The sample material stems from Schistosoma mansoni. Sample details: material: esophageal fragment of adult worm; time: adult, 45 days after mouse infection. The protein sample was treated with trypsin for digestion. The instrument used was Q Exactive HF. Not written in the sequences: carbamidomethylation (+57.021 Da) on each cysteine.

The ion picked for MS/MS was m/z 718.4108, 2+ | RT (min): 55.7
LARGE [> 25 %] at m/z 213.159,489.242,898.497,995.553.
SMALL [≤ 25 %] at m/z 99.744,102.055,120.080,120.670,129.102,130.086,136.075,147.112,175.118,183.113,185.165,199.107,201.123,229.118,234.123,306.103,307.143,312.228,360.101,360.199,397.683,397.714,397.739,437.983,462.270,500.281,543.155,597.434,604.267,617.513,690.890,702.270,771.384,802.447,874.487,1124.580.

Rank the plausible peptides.
VIVEPPTSIPLDR
Certainty: 99%
Other possibilities: n/a

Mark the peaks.
102.055 is Imm-E | 175.118 is y1 | 183.113 is internal-SI-H2O | 185.165 is a2 | 199.107 is internal-PT | 201.123 is internal-SI | 213.159 is b2 | 229.118 is internal-VE | 312.228 is b3 | 500.281 is y4 | 898.497 is y8 | 995.553 is y9

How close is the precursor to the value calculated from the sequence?
The mass error is -0.8 ppm, as the calculated m/z is 718.4114.